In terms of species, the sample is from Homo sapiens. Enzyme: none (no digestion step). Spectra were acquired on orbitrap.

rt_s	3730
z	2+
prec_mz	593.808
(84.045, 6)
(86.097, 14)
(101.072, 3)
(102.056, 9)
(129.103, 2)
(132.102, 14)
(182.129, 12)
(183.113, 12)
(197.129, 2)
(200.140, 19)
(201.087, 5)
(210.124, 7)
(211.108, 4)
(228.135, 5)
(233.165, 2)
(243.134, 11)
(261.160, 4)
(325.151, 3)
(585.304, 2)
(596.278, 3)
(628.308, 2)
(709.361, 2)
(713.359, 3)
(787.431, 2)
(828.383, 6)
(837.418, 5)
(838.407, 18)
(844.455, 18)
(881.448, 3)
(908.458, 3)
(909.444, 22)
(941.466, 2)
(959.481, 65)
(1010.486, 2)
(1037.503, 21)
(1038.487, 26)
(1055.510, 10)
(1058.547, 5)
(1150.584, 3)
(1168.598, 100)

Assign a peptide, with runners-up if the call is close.
QVDGGRLEAEL
Confidence: firm

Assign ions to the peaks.
959.481 y9, 1038.487 b10-NH3, 909.444 b9-NH3, 1037.503 b10-H2O, 200.140 a2, 844.455 y8, 838.407 b8-NH3, 132.102 y1, 86.097 immonium L/I, 243.134 y2-H2O, 1055.510 b10, 102.056 immonium E, 210.124 b2-H2O, 84.045 immonium E-H2O, 201.087 int. EA, 1058.547 y10, 837.418 b8-H2O, 228.135 b2, 211.108 b2-NH3, 908.458 b9-H2O, 101.072 a1, 596.278 b6-NH3, 325.151 b3-H2O, 787.431 y7, 941.466 y9-H2O, 709.361 b7-NH3

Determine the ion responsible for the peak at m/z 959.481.
That's y9 at m/z 959.481, in other words the last 9 residues (DGGRLEAEL), charge 1+.

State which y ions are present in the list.
y1, y7, y8, y9 and y10.

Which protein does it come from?
Keratin, type II cytoskeletal 7 (KRT7, P08729), residues 156 to 166.